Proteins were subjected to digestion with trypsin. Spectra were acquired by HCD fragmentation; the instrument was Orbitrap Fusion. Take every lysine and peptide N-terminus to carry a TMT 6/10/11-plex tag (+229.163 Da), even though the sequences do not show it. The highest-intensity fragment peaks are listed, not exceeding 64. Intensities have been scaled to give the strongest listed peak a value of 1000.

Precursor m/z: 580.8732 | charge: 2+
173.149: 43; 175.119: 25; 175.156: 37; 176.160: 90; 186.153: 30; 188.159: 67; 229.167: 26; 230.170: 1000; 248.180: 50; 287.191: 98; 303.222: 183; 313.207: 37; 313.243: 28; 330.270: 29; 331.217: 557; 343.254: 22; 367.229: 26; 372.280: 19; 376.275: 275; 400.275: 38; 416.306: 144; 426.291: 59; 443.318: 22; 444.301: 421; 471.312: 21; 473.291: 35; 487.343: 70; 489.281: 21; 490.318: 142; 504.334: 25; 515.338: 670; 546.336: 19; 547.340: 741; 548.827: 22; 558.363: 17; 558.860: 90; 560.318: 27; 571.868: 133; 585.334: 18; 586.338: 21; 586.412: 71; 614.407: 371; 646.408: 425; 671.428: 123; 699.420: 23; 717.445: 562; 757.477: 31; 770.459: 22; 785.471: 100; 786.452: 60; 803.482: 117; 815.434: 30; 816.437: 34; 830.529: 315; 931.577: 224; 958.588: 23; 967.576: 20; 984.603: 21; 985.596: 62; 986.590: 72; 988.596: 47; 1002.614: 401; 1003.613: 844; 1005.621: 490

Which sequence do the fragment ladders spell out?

Charge 2+ and m/z 580.8732 put the neutral mass of the precursor at 1159.732 Da.

The y-ion series, read from the C-terminus, with a start of 19.018 (water plus a proton):
y1 376.275: +357.257 = K(+229.16)
y2 490.318: +114.043 = N
y3 547.340: +57.022 = G
y4 646.408: +99.068 = V
y5 717.445: +71.037 = A
y6 830.529: +113.084 = L/I
Going from the last y ion to the whole peptide (MH+): 330.21 = T with the terminal +229.16

From the N-terminus, the b series, with one proton (1.007) as its origin:
b1 331.217: +330.210 = T with the terminal +229.16
b2 444.301: +113.084 = L/I
b3 515.338: +71.037 = A
b4 614.407: +99.069 = V
b5 671.428: +57.021 = G
b6 785.471: +114.043 = N
Remaining mass between the last b ion and MH+ - H2O: 357.26 = K(+229.16)

The match is the peptide TIAVGNK. Its calculated mass is 1159.733 Da. Caveat: nothing in these steps tells L from I.

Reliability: confident
Interpreted peaks: 230.17 cleaved tag, 303.22 a1+, 331.22 b1+, 376.28 y1+, 416.31 a2+, 426.29 b2-H2O+, 444.30 b2+, 473.29 y2-NH3+, 487.34 a3+, 490.32 y2+, 515.34 b3+, 547.34 y3+, 571.87 precursor-H2O++, 586.41 a4+, 614.41 b4+, 646.41 y4+, 671.43 b5+, 717.45 y5+, 757.48 a6+, 785.47 b6+, 830.53 y6+